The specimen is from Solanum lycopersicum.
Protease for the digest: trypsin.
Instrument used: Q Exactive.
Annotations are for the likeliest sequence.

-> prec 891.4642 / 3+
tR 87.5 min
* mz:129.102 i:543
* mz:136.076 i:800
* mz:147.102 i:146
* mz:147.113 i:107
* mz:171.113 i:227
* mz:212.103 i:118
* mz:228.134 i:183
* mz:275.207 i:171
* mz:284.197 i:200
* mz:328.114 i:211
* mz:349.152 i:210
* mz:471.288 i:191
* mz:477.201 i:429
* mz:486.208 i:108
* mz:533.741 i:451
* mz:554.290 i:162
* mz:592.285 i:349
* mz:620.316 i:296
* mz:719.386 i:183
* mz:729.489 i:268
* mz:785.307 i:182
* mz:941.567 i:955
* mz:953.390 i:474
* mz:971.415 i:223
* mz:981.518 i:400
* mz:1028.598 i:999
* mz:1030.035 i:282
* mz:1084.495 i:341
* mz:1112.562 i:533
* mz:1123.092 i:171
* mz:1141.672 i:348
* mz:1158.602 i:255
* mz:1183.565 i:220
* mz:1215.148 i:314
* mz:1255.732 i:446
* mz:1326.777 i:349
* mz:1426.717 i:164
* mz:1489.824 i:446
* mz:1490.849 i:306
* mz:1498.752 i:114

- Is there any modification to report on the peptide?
  Nope.

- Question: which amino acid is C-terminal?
  Residue: lysine (K).

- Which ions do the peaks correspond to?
  * 147.113 = y1 +K
* 275.207 = y2 +K
* 729.489 = y6
* 941.567 = y8 +PD
* 471.288 = y8²⁺
* 1028.598 = y9 +S
* 1141.672 = y10 +L
* 1255.732 = y11 +N
* 1326.777 = y12 +A
* 1489.824 = y13 +Y
* 212.103 = b2 +NP
* 785.307 = b7
* 971.415 = b9 +VS
* 1084.495 = b10 +L
* 1183.565 = b11 +V
* 129.102 = y1-H2O
* 953.390 = b9-H2O
* 228.134 = int(QV)
* 328.114 = int(PDD)
* 349.152 = int(YAN)
* 136.076 = Y immonium

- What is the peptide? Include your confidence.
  {"NPDDNTQVSLVYANLSPDDILLKK": "95%"}

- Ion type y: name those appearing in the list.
  y1, y2, y6, y8, y9, y10, y11, y12 and y13.

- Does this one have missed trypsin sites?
  Uncut after K23; total 1.

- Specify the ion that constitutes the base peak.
  Peak at m/z 1028.598, assigned y9: the last 9 residues (SPDDILLKK), charge 1+.